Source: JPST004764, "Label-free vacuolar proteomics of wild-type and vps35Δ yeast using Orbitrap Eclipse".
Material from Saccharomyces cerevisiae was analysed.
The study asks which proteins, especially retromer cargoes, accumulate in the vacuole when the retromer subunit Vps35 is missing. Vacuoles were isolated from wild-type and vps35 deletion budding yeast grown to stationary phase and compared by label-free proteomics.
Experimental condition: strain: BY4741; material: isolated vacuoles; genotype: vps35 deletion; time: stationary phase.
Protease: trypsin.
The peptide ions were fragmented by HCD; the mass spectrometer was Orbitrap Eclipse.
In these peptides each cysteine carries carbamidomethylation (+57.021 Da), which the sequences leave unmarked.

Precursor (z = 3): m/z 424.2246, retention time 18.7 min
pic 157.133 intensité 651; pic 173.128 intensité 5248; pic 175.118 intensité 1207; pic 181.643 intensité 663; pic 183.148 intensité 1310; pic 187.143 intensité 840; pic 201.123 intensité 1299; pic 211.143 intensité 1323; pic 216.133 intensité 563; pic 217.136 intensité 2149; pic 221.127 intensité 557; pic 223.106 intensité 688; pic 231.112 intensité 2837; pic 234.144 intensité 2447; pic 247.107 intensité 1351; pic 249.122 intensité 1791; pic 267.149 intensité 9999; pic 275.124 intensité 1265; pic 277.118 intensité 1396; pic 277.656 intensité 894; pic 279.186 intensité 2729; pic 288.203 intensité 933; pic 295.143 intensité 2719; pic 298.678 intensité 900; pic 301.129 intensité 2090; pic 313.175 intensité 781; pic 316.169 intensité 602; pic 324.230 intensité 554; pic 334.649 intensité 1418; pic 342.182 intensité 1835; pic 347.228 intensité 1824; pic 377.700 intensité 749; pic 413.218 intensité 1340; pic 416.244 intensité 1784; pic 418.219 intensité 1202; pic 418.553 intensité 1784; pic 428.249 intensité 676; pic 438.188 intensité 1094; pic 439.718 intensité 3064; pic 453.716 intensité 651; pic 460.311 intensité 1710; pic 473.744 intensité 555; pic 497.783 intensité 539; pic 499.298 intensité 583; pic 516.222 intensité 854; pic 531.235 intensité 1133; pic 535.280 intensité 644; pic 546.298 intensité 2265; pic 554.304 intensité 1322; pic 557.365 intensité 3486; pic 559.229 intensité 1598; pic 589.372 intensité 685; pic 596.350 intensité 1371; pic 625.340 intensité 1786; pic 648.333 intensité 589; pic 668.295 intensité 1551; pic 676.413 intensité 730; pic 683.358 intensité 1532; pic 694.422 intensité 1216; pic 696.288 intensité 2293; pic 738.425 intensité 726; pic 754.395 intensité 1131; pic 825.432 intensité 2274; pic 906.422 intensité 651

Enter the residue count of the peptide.
Peptide length = 10 residues.

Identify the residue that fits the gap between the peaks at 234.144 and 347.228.
A residue mass of 113.084, that of leucine or isoleucine (L/I), matches the observed gap of 113.084.

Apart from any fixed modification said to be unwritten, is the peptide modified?
No modifications to list.

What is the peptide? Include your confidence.
1. EFYHHPLLSK [near certain]

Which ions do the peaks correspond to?
216.133 y2-H2O, 234.144 y2, 249.122 a2, 277.118 b2, 279.186 y5++, 324.230 internal PLL, 347.228 y3, 416.244 y7++, 418.219 parent-H2O+++, 418.553 parent-H2O+++ isotope, 438.188 internal YHH, 453.716 b7-H2O++, 460.311 y4, 557.365 y5, 559.229 b4-H2O, 676.413 y6-H2O, 694.422 y6, 696.288 b5-H2O, 906.422 b7-H2O